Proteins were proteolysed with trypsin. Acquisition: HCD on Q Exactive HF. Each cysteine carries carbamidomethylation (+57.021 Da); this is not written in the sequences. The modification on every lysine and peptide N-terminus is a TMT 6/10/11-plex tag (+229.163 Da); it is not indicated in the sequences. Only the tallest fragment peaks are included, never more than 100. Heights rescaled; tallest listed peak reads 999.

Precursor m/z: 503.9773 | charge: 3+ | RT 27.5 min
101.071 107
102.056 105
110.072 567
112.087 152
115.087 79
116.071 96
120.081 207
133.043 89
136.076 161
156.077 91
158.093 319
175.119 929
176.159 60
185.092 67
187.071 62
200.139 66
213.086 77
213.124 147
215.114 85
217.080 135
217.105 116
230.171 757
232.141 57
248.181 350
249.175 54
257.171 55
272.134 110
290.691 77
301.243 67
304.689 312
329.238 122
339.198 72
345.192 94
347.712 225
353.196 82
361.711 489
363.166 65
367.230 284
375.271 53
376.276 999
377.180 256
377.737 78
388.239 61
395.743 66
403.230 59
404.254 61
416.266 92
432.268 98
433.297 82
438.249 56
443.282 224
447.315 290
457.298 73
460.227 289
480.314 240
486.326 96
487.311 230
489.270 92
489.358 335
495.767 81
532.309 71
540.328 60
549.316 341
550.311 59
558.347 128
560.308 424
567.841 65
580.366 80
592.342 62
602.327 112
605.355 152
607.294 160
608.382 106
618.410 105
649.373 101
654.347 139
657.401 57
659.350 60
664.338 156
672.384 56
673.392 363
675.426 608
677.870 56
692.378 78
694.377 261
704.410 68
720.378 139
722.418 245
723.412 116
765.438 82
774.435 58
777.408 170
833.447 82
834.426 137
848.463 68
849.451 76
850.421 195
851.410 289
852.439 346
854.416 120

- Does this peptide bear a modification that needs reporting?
  Negative.

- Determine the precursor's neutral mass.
  1508.910 Da [(m/z − 1.00728) × 3].

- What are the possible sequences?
  - HIQNIGEIK (0.99)

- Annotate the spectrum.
  y(1): 376.276
cleaved tag: 230.171
y(4): 675.426
imm H: 110.072
b(4)(2+): 361.711
y(2): 489.358
b(3)(2+): 304.689
b(1): 367.230
b(4): 722.418
b(2): 480.314
imm Q: 101.071
b(3): 608.382
y(3): 618.410
imm E: 102.056
b(4)-NH3(2+): 353.196
b(4)-H2O: 704.410
b(6)-NH3(2+): 438.249

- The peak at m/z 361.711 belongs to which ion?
  You are looking at b(4)(2+) at m/z 361.711, which corresponds to the first 4 residues (HIQN), charge 2+.

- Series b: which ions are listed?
  b1, b2, b3 and b4.

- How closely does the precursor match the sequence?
  +1.3 ppm, based on a calculated m/z of 503.9766.